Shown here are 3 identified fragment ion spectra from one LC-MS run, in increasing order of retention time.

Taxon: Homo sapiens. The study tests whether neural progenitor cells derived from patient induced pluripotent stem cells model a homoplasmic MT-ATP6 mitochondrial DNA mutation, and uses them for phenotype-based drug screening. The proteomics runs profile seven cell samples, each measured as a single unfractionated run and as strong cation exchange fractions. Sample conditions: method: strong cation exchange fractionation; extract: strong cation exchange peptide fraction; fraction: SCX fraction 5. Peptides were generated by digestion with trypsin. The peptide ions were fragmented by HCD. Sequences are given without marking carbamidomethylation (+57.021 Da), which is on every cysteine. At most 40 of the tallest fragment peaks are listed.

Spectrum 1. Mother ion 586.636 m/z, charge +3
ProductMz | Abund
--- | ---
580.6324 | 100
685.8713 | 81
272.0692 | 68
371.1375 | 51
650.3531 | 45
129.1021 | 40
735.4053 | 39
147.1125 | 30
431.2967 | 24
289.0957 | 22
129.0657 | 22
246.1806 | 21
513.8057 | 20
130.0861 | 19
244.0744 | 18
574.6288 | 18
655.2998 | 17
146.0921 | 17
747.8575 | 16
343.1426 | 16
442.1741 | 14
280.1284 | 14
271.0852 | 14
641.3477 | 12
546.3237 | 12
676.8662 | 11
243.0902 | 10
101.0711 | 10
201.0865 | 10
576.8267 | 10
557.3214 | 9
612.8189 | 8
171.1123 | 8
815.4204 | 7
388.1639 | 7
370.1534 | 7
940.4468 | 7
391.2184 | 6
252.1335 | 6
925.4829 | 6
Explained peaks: 147.1125 -> y1 +K | 246.1806 -> y2 +V | 431.2967 -> y4 +GK | 546.3237 -> y5 +N[Deamidated] | 513.8057 -> y9++ | 557.3214 -> y10++ +S | 650.3531 -> y12++ +EG | 685.8713 -> y13++ +A | 735.4053 -> y14++ +V | 815.4204 -> y15++ +C | 289.0957 -> b2 +QC | 388.1639 -> b3 +V | 129.1021 -> y1-H2O | 130.0861 -> y1-NH3 | 576.8267 -> y11-H2O++ | 641.3477 -> y12-H2O++ | 676.8662 -> y13-H2O++ | 271.0852 -> b2-H2O | 272.0692 -> b2-NH3 | 370.1534 -> b3-H2O | 371.1375 -> b3-NH3 | 442.1741 -> b4-NH3 | 655.2998 -> b12-H2O++ | 747.8575 -> b14-H2O++ | 101.0711 -> a1 | 580.6324 -> precursor-H2O+++ | 171.1123 -> internal-VA | 201.0865 -> internal-AE
Likeliest peptide: QCVAEGSPQRVN[Deamidated]GKVK
Match probability: 98%
Cleavages seen: 10 of 15
Order taken from the database: E5-G6, P8-V11, G13-K14

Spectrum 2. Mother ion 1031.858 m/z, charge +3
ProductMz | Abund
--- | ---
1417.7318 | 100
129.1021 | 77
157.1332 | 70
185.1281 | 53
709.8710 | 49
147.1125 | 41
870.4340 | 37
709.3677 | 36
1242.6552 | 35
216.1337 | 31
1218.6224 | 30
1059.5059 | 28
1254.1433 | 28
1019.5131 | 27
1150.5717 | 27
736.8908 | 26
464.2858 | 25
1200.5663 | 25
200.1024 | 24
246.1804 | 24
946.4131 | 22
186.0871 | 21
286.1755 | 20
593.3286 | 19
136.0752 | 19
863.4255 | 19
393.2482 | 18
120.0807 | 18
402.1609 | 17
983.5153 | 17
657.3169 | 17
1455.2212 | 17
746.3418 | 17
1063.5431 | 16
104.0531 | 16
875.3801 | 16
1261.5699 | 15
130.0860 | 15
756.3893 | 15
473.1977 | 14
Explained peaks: 147.1125 -> y1 +K | 863.4255 -> y8 | 1063.5431 -> y10 +SI | 1150.5717 -> y11 +S | 1417.7318 -> y14 +PGI | 709.3677 -> y14++ | 1218.6224 -> y24++ | 1254.1433 -> y25++ +A | 185.1281 -> b2 +AI | 286.1755 -> b3 +T | 657.3169 -> b7 | 129.1021 -> y1-H2O | 130.0860 -> y1-NH3 | 157.1332 -> a2 | 186.0871 -> internal-GQ | 200.1024 -> internal-QA | 216.1337 -> internal-SK | 402.1609 -> internal-TDGQ | 104.0531 -> immonium M | 120.0807 -> immonium F | 709.8710 -> y14++ isotope
Likeliest peptide: AITDGQAGFGNDTLSKVPGISSIEQGMTGLK isolated at M+1
Match probability: 90%
Cleavages seen: 9 of 30
Order taken from the database: A1-I2, D4-Q6, G8-V17, P18-I20, S22-I23, E24-L30

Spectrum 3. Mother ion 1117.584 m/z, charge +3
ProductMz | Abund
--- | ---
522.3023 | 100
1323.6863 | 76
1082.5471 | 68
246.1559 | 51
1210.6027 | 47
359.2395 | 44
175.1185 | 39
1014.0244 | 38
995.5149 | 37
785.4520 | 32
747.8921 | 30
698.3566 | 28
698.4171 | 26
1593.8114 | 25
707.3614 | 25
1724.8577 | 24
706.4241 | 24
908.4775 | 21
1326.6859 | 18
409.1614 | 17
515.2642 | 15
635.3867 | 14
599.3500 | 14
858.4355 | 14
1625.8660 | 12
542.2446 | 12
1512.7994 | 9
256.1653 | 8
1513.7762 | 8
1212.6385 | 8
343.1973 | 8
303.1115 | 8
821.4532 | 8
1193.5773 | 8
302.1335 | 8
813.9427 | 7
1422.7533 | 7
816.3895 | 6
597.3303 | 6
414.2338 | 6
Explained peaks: 175.1185 -> y1 +R | 246.1559 -> y2 +A | 359.2395 -> y3 +L | 522.3023 -> y4 +Y | 635.3867 -> y5 +I | 706.4241 -> y6 +A | 821.4532 -> y7 +D | 908.4775 -> y8 +S | 995.5149 -> y9 +S | 1082.5471 -> y10 +S | 1210.6027 -> y11 +Q | 1323.6863 -> y12 +L | 1422.7533 -> y13 +V | 1593.8114 -> y15 +GN | 1724.8577 -> y16 +M | 256.1653 -> b3 +AAL | 343.1973 -> b4 +S | 414.2338 -> b5 +A | 599.3500 -> b7 +GK | 698.4171 -> b8 +V | 785.4520 -> b9 +S | 1326.6859 -> b14 | 707.3614 -> b15++ +S | 1512.7994 -> b16 +V | 1625.8660 -> b17 +I | 1014.0244 -> b21++ | 1193.5773 -> y11-NH3 | 597.3303 -> b13-H2O++ | 698.3566 -> b15-H2O++ | 747.8921 -> b16-H2O++ | 302.1335 -> internal-VDS | 303.1115 -> internal-MGN | 542.2446 -> internal-PETVD
Likeliest peptide: AALSAGKVSPETVDSVIMGNVLQSSSDAIYLAR isolated at M+1
Match probability: 90%
Cleavages seen: 24 of 32
Order taken from the database: A1-L3, G6-K7, P10-D14, G19-N20